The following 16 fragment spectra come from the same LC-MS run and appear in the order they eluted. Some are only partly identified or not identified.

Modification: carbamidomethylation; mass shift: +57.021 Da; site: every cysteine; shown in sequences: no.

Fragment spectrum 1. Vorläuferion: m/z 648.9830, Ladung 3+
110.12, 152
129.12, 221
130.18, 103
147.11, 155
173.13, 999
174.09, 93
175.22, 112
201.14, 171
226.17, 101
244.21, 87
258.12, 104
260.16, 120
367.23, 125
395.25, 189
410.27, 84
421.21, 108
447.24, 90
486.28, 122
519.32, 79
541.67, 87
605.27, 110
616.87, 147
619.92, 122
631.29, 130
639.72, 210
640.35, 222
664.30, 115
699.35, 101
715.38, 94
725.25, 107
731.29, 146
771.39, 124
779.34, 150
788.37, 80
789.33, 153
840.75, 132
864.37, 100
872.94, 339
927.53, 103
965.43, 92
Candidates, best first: {"SIGLIHQDNSTDAM[+15.9949]GEIK": "90%"}
Chemical formula: C80H133N23O31S
Theoretical neutral mass: 1943.9259 Da
Precursor mass error: +0.7 ppm
Bond coverage: 8 of 17
Peaks accounted for: immonium H at 110.12, y1-H2O at 129.12, y1 at 147.11, a2 at 173.13, b2 at 201.14, b3 at 258.12, y2 at 260.16, y10++ at 541.67, y6 at 664.30, y13++ at 731.29, y7 at 779.34, y16++ at 872.94

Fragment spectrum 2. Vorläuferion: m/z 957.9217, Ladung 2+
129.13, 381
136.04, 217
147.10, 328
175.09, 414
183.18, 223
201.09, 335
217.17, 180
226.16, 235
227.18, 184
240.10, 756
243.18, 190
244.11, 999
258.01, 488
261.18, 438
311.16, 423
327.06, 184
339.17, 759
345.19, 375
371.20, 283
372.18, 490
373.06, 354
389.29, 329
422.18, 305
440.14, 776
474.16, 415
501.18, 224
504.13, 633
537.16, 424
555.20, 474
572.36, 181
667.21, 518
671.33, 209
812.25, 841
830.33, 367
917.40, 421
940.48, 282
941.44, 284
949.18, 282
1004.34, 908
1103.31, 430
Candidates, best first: {"[-17.0265]-QQVTDQEVSSYYDQNK": "99%"}
Chemical formula: C81H119N21O33
Theoretical neutral mass: 1913.8279 Da
Precursor mass error: +0.5 ppm
Bond coverage: 13 of 15
Peaks accounted for: y1-H2O at 129.13, immonium Y at 136.04, y1 at 147.10, b2 at 240.10, y2-H2O at 243.18, y2 at 261.18, a3 at 311.16, b3 at 339.17, y3-H2O at 371.20, y3 at 389.29, b4-H2O at 422.18, b4 at 440.14, y4 at 504.13, b5-H2O at 537.16, b5 at 555.20, y5 at 667.21, b7 at 812.25, y6 at 830.33, y7 at 917.40, prec-H2O++ at 949.18, y8 at 1004.34, y9 at 1103.31

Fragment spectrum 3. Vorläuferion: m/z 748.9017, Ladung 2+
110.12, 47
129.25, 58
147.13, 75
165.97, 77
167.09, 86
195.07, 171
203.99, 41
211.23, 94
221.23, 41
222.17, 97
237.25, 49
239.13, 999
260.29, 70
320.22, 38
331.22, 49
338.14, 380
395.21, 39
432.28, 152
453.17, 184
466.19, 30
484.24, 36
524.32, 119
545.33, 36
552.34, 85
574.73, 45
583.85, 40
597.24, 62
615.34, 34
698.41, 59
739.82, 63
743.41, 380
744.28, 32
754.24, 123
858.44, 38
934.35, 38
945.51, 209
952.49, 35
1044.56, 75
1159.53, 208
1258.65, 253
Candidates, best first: {"THVDVSDPTLTALK": "99%"}
Chemical formula: C65H109N17O23
Theoretical neutral mass: 1495.7882 Da
Precursor mass error: +0.4 ppm
Bond coverage: 12 of 13
Peaks accounted for: immonium H at 110.12, y1 at 147.13, a2 at 211.23, b2-H2O at 221.23, b2 at 239.13, y2 at 260.29, b3-H2O at 320.22, y3 at 331.22, b3 at 338.14, y4 at 432.28, b4 at 453.17, a5 at 524.32, y5 at 545.33, b5 at 552.34, b11++ at 583.85, y13++ at 698.41, prec-H2O++ at 739.82, y7 at 743.41, y7 13C at 744.28, b7 at 754.24, y8 at 858.44, b9-H2O at 934.35, y9 at 945.51, b9 at 952.49, y10 at 1044.56, y11 at 1159.53, y12 at 1258.65

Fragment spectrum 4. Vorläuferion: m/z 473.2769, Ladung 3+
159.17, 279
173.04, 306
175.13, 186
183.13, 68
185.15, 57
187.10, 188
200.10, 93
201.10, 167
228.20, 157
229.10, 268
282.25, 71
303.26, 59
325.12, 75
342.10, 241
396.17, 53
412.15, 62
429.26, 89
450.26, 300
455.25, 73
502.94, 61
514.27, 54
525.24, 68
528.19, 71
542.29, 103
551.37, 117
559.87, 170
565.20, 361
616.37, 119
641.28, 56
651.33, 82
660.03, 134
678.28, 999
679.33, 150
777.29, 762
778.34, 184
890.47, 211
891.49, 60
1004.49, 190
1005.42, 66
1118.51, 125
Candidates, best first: {"VSLNNLVLDFKR": "99%"}
Chemical formula: C64H108N18O18
Theoretical neutral mass: 1416.8089 Da
Precursor mass error: -0.0 ppm
Bond coverage: 11 of 11
Peaks accounted for: y1 at 175.13, b2 at 187.10, y2 at 303.26, b4-H2O at 396.17, y3 at 450.26, y8++ at 502.94, b5 at 528.19, y9++ at 559.87, y4 at 565.20, y10++ at 616.37, b6 at 641.28, y11-NH3++ or y11-H2O++ at 651.33, y11++ at 660.03, y5 at 678.28, y5 13C at 679.33, y6 at 777.29, y6 13C at 778.34, y7 at 890.47, y7 13C at 891.49, y8 at 1004.49, y8 13C at 1005.42, y9 at 1118.51

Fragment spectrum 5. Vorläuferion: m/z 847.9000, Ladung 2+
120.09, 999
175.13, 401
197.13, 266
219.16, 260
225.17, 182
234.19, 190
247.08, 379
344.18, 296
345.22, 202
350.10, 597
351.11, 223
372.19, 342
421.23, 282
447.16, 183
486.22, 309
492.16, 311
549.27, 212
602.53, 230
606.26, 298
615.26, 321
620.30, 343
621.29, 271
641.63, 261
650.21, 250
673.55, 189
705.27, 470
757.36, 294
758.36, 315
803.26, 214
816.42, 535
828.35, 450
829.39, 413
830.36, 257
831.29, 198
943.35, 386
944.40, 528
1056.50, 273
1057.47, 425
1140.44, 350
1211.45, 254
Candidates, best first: {"SDFAAM[+15.9949]LDAHANFLR": "99%"}
Chemical formula: C74H111N21O23S
Theoretical neutral mass: 1693.7882 Da
Precursor mass error: -1.6 ppm
Bond coverage: 10 of 14
Peaks accounted for: immonium F at 120.09, y1 at 175.13, b3 at 350.10, b4 at 421.23, b5 at 492.16, y4 at 549.27, y10++ at 602.53, y5 at 620.30, y12++ at 673.55, y6 at 757.36, y7 at 828.35, y8 at 943.35, y9 at 1056.50, b10-H2O at 1057.47

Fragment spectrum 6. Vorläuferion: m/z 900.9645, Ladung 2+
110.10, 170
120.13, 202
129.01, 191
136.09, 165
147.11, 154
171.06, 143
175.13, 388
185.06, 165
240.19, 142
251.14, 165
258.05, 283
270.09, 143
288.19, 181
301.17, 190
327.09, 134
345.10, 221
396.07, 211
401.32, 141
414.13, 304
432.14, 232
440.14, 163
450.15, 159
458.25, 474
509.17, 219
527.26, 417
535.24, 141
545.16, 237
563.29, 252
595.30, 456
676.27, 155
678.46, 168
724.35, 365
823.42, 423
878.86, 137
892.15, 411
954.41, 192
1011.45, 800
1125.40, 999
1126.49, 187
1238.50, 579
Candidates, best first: {"SSTSSLLNGMVEHGLLR": "99%"}
Chemical formula: C75H129N23O26S
Theoretical neutral mass: 1799.9200 Da
Precursor mass error: -3.1 ppm
Bond coverage: 11 of 16
Peaks accounted for: immonium H at 110.10, a2 at 147.11, y1 or b2 at 175.13, b3-H2O at 258.05, y2-H2O at 270.09, y2 at 288.19, b4-H2O at 345.10, y3 at 401.32, b5-H2O at 432.14, y4-H2O at 440.14, b5 at 450.15, y4 at 458.25, a6 at 535.24, b6-H2O at 545.16, b6 at 563.29, y5 at 595.30, b7 at 676.27, y6 at 724.35, y7 at 823.42, prec-H2O++ at 892.15, y8 at 954.41, y9 at 1011.45, y10 at 1125.40, y10 13C at 1126.49, y11 at 1238.50

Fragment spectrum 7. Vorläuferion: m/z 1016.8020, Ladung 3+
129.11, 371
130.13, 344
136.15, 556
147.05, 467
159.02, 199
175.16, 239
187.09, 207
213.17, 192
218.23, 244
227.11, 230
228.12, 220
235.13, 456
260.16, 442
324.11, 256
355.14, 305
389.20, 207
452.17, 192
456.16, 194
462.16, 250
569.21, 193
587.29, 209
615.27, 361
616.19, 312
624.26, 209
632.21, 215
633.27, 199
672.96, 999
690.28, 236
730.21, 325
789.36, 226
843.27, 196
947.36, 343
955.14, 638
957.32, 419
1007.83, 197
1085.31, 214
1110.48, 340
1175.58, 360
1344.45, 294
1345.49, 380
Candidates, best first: {"GEPPEQYDLNYIDGLPHYWENEEIK": "90%"}
Chemical formula: C139H194N32O46
Theoretical neutral mass: 3047.3825 Da
Precursor mass error: +0.5 ppm
Bond coverage: 9 of 24
Peaks accounted for: y1-H2O at 129.11, immonium Y at 136.15, y1 at 147.05, immonium W at 159.02, b2 at 187.09, y2 at 260.16, y3 at 389.20, y5-NH3 at 615.27, y9++ at 624.26, y5 at 632.21, y10++ at 672.96, y7 at 947.36, y23+++ at 955.14, y8 at 1110.48, y10 at 1344.45

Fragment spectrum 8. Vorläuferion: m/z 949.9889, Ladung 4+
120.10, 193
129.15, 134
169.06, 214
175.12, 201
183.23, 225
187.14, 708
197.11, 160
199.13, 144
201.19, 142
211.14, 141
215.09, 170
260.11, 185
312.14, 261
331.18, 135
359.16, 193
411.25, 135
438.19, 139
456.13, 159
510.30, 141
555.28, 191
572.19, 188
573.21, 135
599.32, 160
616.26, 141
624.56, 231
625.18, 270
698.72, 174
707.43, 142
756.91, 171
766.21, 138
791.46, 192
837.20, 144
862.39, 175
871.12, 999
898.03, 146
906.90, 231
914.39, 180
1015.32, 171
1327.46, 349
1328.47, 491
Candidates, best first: {"TIPVDSLGRPLETTFVCVAPLTGNSGVTWETSHVR": "90%"}
Chemical formula: C167H266N46O53S
Theoretical neutral mass: 3795.9254 Da
Precursor mass error: +0.3 ppm
Bond coverage: 8 of 34
Peaks accounted for: immonium F at 120.10, y1 at 175.12, a2 at 187.14, b2-H2O at 197.11, b2 at 215.09, b3 at 312.14, b4 or y3 at 411.25, y5 at 599.32, y16++ at 871.12, y17++ at 906.90, y7 at 914.39, y8 at 1015.32

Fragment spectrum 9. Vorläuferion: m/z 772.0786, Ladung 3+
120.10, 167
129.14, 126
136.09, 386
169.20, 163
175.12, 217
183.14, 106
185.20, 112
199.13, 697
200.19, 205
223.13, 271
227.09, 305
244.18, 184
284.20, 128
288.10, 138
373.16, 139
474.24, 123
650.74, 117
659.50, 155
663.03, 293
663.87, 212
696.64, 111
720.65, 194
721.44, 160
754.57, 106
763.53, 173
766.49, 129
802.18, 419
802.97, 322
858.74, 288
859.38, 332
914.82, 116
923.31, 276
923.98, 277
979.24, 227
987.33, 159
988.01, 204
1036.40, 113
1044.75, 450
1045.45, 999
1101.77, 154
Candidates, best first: {"IIDQELYDMLSARPLGVQPR": "99%"}
Chemical formula: C102H168N28O31S
Theoretical neutral mass: 2313.2151 Da
Precursor mass error: -0.5 ppm
Bond coverage: 9 of 19
Peaks accounted for: immonium Y at 136.09, y1 at 175.12, a2 at 199.13, b2 at 227.09, y12++ at 663.03, y13++ at 720.65, y7 at 766.49, y14++ at 802.18, y15++ at 858.74, y16++ at 923.31, y17++ at 987.33, y18++ at 1044.75

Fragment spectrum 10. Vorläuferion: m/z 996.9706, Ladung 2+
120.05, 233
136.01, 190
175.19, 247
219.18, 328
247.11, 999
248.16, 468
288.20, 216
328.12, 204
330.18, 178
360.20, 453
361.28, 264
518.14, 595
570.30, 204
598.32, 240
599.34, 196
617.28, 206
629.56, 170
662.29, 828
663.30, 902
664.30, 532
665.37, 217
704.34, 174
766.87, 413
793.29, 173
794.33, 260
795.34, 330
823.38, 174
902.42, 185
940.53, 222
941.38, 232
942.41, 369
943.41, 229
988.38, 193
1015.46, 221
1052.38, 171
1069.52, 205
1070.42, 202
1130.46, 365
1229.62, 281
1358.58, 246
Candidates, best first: {"ESM[+15.9949]GDVEVDLDEVEAVLK": "90%"}
Chemical formula: C83H137N19O35S
Theoretical neutral mass: 1991.9245 Da
Precursor mass error: +1.1 ppm
Bond coverage: 5 of 17
Peaks accounted for: b5-H2O at 518.14, b6-H2O at 617.28, y8 at 902.42, y9 at 1015.46, y10 at 1130.46, y11 at 1229.62, y12 at 1358.58

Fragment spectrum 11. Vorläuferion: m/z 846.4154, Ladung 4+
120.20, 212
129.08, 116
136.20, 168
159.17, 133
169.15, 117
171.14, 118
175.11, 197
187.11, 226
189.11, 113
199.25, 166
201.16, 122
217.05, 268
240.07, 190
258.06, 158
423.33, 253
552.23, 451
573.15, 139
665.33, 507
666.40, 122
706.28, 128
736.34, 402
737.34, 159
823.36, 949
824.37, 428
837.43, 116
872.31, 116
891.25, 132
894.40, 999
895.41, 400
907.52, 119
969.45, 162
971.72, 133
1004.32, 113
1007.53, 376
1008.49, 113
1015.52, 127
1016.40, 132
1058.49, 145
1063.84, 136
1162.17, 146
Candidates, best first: {"TDTSDADGQIVQERPVTFSAEQLASALETFR": "90%"}
Chemical formula: C144H228N40O54
Theoretical neutral mass: 3381.6325 Da
Precursor mass error: +0.0 ppm
Bond coverage: 13 of 30
Peaks accounted for: immonium F at 120.20, y1 at 175.11, a2 at 189.11, b2 at 217.05, y3 at 423.33, y4 at 552.23, b6-H2O at 573.15, y5 at 665.33, y5 13C at 666.40, b7 at 706.28, y6 at 736.34, y6 13C at 737.34, y7 at 823.36, y7 13C at 824.37, b9 at 891.25, y8 at 894.40, y8 13C at 895.41, b17++ at 907.52, b10 at 1004.32, y9 at 1007.53, y9 13C at 1008.49, b19-H2O++ at 1015.52

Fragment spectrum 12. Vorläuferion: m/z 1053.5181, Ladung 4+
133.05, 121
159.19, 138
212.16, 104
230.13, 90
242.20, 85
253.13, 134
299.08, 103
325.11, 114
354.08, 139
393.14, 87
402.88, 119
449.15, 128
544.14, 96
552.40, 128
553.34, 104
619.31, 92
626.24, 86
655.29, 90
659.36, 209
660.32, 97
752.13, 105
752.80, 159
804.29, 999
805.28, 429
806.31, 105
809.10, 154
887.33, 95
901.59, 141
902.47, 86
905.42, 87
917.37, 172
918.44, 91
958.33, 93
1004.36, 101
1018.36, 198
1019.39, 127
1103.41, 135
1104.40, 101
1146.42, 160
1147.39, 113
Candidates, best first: {"DHTPLRPLEEEWIGQLDNMSVYDNVIQTLPYNTGPR": "90%"}
Chemical formula: C186H284N50O60S
Theoretical neutral mass: 4210.0430 Da
Precursor mass error: +0.1 ppm
Bond coverage: 10 of 35
Peaks accounted for: immonium W at 159.19, b2 at 253.13, b3 at 354.08, y7++ at 402.88, y5 at 544.14, b11++ at 659.36, y7 at 804.29, y7 13C at 805.28, b13++ at 809.10, b15++ at 901.59, y8 at 917.37, y8 13C at 918.44, y9 at 1018.36, y9 13C at 1019.39, y10 at 1146.42, y10 13C at 1147.39

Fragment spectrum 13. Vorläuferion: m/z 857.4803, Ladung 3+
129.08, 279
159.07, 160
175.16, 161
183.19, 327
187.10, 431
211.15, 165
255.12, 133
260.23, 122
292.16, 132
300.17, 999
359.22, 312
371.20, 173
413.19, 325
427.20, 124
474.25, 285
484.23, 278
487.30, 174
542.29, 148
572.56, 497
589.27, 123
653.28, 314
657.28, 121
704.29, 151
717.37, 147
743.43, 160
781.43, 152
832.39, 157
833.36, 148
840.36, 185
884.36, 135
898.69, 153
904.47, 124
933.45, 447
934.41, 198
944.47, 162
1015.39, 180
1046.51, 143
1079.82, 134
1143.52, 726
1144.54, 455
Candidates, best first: {"DALLAYKPGILSGQPLTDMVNLLK": "99%"}
Chemical formula: C117H196N28O34S
Theoretical neutral mass: 2569.4189 Da
Precursor mass error: +0.0 ppm
Bond coverage: 11 of 23
Peaks accounted for: y1-H2O at 129.08, a2 at 159.07, b2 or y3++ at 187.10, y2 at 260.23, b3 at 300.17, y6++ at 359.22, b4 at 413.19, b5 at 484.23, y4 at 487.30, y10++ at 572.56, y6 at 717.37, y7 at 832.39, y17++ at 898.69, y8 at 933.45, y8 13C at 934.41, y9 at 1046.51, y20++ at 1079.82, y10 at 1143.52, y10 13C at 1144.54

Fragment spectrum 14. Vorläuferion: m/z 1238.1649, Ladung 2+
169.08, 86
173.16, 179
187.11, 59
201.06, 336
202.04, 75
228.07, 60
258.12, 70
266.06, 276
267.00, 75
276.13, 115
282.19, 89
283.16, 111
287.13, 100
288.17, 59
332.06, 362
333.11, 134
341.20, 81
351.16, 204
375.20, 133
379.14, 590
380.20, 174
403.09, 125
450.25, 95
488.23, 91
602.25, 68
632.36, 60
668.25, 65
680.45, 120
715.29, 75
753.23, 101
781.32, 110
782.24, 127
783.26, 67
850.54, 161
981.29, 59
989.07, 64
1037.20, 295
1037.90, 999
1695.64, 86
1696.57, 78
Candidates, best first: {"SIMAPPALPTLYYDQVLNLVEK": "90%"}
Chemical formula: C115H183N25O33S
Theoretical neutral mass: 2474.3131 Da
Precursor mass error: +0.9 ppm
Bond coverage: 10 of 21
Peaks accounted for: a2 at 173.16, b2 at 201.06, y2-H2O at 258.12, y2 at 276.13, b3 at 332.06, y3 at 375.20, b4 at 403.09, y4 at 488.23, y5 at 602.25, b7 at 668.25, y6 at 715.29, a8 at 753.23, b8 at 781.32, a9 at 850.54, y18++ at 1037.20

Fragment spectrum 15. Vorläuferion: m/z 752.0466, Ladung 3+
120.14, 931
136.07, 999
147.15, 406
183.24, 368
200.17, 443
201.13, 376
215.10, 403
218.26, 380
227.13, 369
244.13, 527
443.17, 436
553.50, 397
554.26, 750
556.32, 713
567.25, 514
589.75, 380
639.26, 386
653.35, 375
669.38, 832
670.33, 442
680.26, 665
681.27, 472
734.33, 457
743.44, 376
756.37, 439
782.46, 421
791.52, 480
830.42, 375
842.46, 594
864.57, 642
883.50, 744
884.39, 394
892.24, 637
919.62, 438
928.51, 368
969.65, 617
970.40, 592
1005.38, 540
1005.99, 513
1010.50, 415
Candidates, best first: {"IDINIAPLFEYADVLMCTR": "60%", "IDGNVAFILEVNCQTDFVAK as its M+1 isotope": "20%", "something unlisted": "20%"}
The evidence is split between these peptides.
Peaks accounted for (first sequence): immonium F at 120.14, immonium Y at 136.07, y4 at 567.25, y5 at 680.26

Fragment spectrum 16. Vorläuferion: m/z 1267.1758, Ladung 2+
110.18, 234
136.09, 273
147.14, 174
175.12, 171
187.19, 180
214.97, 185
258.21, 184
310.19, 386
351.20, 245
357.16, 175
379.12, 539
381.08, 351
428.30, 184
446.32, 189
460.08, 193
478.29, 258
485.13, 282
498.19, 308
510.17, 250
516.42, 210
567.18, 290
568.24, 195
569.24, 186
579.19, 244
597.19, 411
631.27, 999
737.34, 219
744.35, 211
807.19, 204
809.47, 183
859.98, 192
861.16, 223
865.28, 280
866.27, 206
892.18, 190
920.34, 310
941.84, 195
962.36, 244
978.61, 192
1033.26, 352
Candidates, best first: {"GDHAESPLLLITSAIASILPEEEK": "90%"}
Chemical formula: C112H185N27O39
Theoretical neutral mass: 2532.3323 Da
Precursor mass error: +1.9 ppm
Bond coverage: 9 of 23
Peaks accounted for: immonium H at 110.18, y1 at 147.14, y2-H2O at 258.21, b3 at 310.19, b4 at 381.08, b5 at 510.17, b6-H2O at 579.19, b6 at 597.19, y5 at 631.27, y6 at 744.35, b8 at 807.19, b9 at 920.34

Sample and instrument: The origin of the sample is Salmonella phage SPN3US. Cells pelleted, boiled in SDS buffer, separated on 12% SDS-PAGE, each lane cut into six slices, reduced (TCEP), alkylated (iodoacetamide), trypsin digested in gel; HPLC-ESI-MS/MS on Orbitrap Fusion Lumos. Sample details: material: cells; medium: M9CA medium with glucose. Digestion: trypsin. Instrument used: Orbitrap Fusion Lumos. The fragment scans are low resolution (about ±0.5 m/z).